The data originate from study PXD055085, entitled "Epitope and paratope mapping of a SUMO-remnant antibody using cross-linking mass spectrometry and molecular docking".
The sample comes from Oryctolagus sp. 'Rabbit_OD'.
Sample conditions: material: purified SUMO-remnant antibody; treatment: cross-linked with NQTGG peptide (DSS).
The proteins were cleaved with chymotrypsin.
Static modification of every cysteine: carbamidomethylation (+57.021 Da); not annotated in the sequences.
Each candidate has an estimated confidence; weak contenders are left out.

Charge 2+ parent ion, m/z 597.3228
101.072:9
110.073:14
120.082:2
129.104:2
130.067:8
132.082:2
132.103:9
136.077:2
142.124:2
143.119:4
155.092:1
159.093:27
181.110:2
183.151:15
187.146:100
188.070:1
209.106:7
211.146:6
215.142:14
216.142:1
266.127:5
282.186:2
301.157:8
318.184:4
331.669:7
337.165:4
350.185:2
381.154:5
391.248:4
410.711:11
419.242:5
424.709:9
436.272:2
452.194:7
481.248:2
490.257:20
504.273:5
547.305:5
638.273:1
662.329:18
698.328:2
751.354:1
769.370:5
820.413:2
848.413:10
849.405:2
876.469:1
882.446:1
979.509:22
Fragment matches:
132.103,y1 +L
318.184,y2 +W
698.328,y5 +HQD
769.370,y6 +A
882.446,y7 +I
979.509,y8 +P
490.257,y8(2+)
215.142,b2 +TL
876.469,b8
751.354,y6-18
481.248,y8-18(2+)
187.146,a2
181.110,internal AH-28
183.151,internal LP-28
209.106,internal AH
211.146,internal LP
266.127,internal HQ
282.186,internal PIA
337.165,internal AHQ
381.154,internal HQD
419.242,internal PIAH
452.194,internal AHQD
547.305,internal PIAHQ
662.329,internal PIAHQD
101.072,imm. Q
110.073,imm. H
159.093,imm. W
Potential peptides:
1) TLPIAHQDWL - 99%
Modified residues: none | Molecular formula: C56H84N14O15 | Monoisotopic mass: 1192.6241 Da | Mass error: +5.9 ppm | Explained intensity: 78% | Backbone bonds with an ion: 6 of 9 | Protein: Immunoglobulin heavy constant mu (IGHM, G1THZ6) | Residues: 195-204 | Cleavage: one end was not made by the enzyme